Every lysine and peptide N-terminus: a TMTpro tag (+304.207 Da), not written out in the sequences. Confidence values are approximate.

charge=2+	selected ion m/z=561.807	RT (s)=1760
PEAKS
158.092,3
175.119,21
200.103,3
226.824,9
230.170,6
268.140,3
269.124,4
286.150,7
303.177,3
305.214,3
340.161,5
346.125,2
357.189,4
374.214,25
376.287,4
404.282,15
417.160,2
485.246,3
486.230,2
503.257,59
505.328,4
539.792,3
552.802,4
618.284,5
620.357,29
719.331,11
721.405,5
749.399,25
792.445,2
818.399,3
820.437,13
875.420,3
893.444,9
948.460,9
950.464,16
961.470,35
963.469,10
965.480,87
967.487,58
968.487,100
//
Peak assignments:
- 175.119: y1+
- 303.177: y2+
- 374.214: y3+
- 503.257: y4+
- 618.284: y5+
- 719.331: y6+
- 404.282: b1+
- 505.328: b2+
- 620.357: b3+
- 749.399: b4+
- 820.437: b5+
- 158.092: y1-NH3+
- 286.150: y2-NH3+
- 357.189: y3-NH3+
- 485.246: y4-H2O+
- 486.230: y4-NH3+
- 376.287: a1+
- 721.405: a4+
- 792.445: a5+
- 552.802: precursor-H2O++
- 346.125: TDE internal
- 417.160: TDEA internal
- 305.214: tag ion
Proposed peptides:
1) VTDEAQR [0.99]
PTMs: only the fixed ones; Chemical formula: C40[13C]7H80N12[15N]2O17; Calculated monoisotopic mass: 1121.6001 Da; Backbone bonds with an ion: 6 of 6; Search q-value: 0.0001; Neutral mass: 1121.599 Da

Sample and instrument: The digesting enzyme was trypsin. Recorded on Orbitrap Fusion Lumos.